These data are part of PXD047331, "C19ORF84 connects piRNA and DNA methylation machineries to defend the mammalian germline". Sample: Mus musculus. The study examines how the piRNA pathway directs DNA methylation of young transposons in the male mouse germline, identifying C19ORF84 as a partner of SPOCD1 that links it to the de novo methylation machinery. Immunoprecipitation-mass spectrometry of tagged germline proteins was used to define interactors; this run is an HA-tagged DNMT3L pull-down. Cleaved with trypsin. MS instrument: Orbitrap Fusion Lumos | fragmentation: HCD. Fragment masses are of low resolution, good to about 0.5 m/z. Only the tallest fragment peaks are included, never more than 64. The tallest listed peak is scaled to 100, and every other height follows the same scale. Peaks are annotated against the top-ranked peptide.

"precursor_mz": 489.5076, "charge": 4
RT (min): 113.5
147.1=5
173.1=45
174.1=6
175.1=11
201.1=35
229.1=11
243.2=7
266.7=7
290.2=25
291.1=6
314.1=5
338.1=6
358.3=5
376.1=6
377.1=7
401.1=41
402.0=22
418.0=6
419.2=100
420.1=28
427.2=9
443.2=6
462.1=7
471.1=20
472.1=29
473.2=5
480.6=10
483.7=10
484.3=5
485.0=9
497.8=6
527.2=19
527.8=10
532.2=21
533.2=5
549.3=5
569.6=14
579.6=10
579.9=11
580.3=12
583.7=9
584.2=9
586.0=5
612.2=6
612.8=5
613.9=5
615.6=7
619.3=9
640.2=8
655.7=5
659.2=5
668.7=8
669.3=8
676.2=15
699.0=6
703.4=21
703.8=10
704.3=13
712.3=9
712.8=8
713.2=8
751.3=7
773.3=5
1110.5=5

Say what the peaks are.
- 175.1: y1
- 290.2: y2
- 419.2: y3
- 532.2: y4
- 266.7: y4^2
- 619.3: y5
- 676.2: y6
- 201.1: b2
- 314.1: b3
- 443.2: b4
- 527.2: b9^2
- 583.7: b10^2
- 640.2: b11^2
- 427.2: b11^3
- 712.3: b13^2
- 401.1: y3-H2O
- 659.2: y6-NH3
- 703.4: b13-H2O^2
- 173.1: a2
- 669.3: b6-NH3 or b12^2
- 420.1: y3 isotope
- 533.2: y4 isotope

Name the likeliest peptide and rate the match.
{"SLLEDKTHEILGSLEDR": "99%"}